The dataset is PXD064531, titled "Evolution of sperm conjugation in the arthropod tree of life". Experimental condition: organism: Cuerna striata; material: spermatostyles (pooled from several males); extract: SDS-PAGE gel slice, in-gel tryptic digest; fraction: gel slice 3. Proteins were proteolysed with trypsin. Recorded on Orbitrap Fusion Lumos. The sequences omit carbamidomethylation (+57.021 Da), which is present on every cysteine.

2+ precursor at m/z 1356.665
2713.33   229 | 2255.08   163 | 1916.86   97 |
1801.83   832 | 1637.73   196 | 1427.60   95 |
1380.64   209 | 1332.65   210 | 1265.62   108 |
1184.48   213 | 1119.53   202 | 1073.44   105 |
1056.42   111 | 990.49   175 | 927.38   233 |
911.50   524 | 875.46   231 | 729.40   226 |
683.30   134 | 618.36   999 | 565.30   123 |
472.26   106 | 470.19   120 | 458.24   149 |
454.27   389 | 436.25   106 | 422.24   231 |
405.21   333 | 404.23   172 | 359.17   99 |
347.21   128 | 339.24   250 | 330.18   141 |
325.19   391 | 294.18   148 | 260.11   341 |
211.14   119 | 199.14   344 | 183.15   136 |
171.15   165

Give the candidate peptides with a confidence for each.
VVMQPIKN[Deamidated]PGAEDNVEDEQPVQFK
Estimated confidence: 99%

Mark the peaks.
y2 = 294.18, y3 = 422.24, y5 = 618.36, y7 = 875.46, y8 = 990.49, y9 = 1119.53, y11 = 1332.65, y16 = 1801.83, y17 = 1916.86, y20 = 2255.08, b2 = 199.14, b3 = 330.18, b4 = 458.24, b8 = 911.50, y3-H2O = 404.23, y3-NH3 = 405.21, y6-NH3 = 729.40, a2 = 171.15, int(PI-CO) = 183.15, int(PI) = 211.14, int(MQ) = 260.11, int(QPV) = 325.19, int(PIK) = 339.24, int(VMQ) = 359.17, int(PIKN[Deamidated]) = 454.27, int(DEQP) = 470.19, int(PVQF) = 472.26

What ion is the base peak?
The peak at m/z 618.36 is the ion y5, which here means the last 5 residues (PVQFK), charge 1+.

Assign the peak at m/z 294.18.
m/z 294.18 is assigned as y2, that is, the last 2 residues (FK), charge 1+.